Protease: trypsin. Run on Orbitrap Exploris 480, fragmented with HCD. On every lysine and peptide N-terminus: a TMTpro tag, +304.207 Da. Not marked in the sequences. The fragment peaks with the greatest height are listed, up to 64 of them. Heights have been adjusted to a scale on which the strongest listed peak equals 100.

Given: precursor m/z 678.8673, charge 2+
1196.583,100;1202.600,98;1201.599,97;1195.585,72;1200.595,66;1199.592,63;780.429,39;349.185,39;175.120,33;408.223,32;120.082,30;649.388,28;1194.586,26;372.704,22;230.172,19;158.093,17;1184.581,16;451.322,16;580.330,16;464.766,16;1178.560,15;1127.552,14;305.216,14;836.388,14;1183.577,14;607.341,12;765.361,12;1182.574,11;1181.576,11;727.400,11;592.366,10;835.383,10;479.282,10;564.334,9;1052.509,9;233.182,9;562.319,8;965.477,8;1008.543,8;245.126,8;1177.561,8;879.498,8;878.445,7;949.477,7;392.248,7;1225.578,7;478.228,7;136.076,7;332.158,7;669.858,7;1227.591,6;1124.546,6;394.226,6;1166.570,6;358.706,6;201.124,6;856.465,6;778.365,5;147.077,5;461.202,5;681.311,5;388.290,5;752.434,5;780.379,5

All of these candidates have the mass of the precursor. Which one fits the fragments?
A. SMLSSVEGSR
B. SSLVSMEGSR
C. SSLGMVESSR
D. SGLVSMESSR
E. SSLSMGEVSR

Option C. Counting the matched b and y ions gives 3 for A, 7 for B, 13 for C, 7 for D and 7 for E.

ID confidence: very strong
Interpreted peaks: {"y(1)-NH3": 158.09, "y(1)": 175.12, "y(2)-NH3": 245.13, "tag ion": 305.22, "y(3)-NH3": 332.16, "y(3)": 349.19, "b(1)": 392.25, "y(4)-NH3": 461.20, "y(4)": 478.23, "b(2)": 479.28, "b(3)": 592.37, "b(4)": 649.39, "prec-H2O(2+)": 669.86, "a(5)": 752.43, "y(7)": 765.36, "b(5)": 780.43, "y(8)": 878.45, "b(6)": 879.50, "y(9)": 965.48, "b(7)": 1008.54}